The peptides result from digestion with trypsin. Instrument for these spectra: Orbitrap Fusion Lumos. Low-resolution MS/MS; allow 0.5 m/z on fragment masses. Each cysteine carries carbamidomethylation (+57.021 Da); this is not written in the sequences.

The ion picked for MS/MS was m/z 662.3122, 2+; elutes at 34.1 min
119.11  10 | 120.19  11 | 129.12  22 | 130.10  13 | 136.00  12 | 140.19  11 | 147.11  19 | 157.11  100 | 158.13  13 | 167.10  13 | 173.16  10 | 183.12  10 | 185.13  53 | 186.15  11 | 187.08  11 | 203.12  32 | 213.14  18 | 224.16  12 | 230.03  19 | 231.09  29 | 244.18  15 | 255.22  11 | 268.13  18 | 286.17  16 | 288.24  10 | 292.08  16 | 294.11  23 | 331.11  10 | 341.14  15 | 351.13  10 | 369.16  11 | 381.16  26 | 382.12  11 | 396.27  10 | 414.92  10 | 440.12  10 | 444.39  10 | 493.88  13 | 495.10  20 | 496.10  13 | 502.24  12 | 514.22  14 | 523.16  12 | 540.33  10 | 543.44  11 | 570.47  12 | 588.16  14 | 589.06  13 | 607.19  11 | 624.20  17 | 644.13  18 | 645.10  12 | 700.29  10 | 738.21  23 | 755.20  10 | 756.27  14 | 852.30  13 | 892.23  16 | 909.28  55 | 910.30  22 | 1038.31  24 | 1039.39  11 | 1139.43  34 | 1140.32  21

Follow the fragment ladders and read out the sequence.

Precursor record: m/z 662.3122 | charge 2+ | neutral mass 1322.610 Da.

For the y series, read from the C-terminus and start from water plus a proton (19.018):
y1 147.11: +128.09 = K/Q
y2 294.11: +147.00 = F
y3 381.16: +87.05 = S
y4 495.10: +113.94 = N
y5 624.20: +129.10 = E
y6 738.21: +114.01 = N
y7 852.30: +114.09 = N
y8 909.28: +56.98 = G
y9 1038.31: +129.03 = E
y10 1139.43: +101.12 = T
Remaining mass between the last y ion and MH+: 184.19 = perhaps A + L/I, or P + S (order unknown)

Here is the b series, read from the N-terminus and starting from a proton (1.007):
b2 185.13: +184.12 = perhaps A + L/I, or P + S (order unknown)
b3 286.17: +101.04 = T
b? 700.29: +414.12 = an unresolved gap

These singly charged ions give only part of the sequence: {184.12}TEGNNENSF(K/Q).

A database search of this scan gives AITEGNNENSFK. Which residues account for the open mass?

Gap 184.12 -> AI (184.121)
Calculated mass 1322.610 Da; observed 1322.610 Da.

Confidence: 99%
Assigned peaks: {"Imm-F": 120.19, "y1-H2O": 129.12, "y1": 147.11, "a2": 157.11, "b2-H2O": 167.10, "b2": 185.13, "b3-H2O": 268.13, "b3": 286.17, "y2": 294.11, "y3": 381.16, "y4": 495.10, "y10^2": 570.47, "y5-NH3": 607.19, "y5": 624.20, "b7": 700.29, "y6": 738.21, "y7": 852.30, "y8": 909.28, "y8 M+1": 910.30, "y9": 1038.31, "y9 M+1": 1039.39, "y10": 1139.43, "y10 M+1": 1140.32}